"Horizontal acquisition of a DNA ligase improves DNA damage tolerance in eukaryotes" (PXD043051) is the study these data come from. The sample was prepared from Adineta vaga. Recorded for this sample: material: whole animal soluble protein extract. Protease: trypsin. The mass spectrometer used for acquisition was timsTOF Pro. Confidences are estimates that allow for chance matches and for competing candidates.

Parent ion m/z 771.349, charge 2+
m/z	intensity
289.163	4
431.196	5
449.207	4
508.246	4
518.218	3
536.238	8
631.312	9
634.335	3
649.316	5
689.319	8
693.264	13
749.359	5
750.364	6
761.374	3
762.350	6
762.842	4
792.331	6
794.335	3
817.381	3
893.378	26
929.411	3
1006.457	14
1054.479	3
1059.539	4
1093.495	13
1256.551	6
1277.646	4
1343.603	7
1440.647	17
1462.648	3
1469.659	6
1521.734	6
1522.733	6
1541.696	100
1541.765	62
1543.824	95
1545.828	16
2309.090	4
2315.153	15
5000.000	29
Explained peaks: 1541.696 [p], 893.378 [y7], 1440.647 [y12], 1006.457 [y8], 1093.495 [y9], 693.264 [y5], 631.312 [b6-H2O], 536.238 [b5], 1343.603 [y11], 792.331 [y6], 762.350 [p-H2O++], 750.364 [b7], 1256.551 [y10], 649.316 [b6], 431.196 [b4-H2O], 449.207 [b4], 289.163 [y2], 762.842 [p-NH3++], 518.218 [b5-H2O]
Candidate peptides: {"TPSYSLTVC(+57.02)EDNR": "99%"}
Modifications: carbamidomethylation on C9 | Chemical formula: C63H100N18O25S | Calculated monoisotopic mass: 1540.6828 Da | Intensity explained: 47% | Backbone bonds with an ion: 9 of 12 | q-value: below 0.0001 | Precursor neutral mass: 1540.683 Da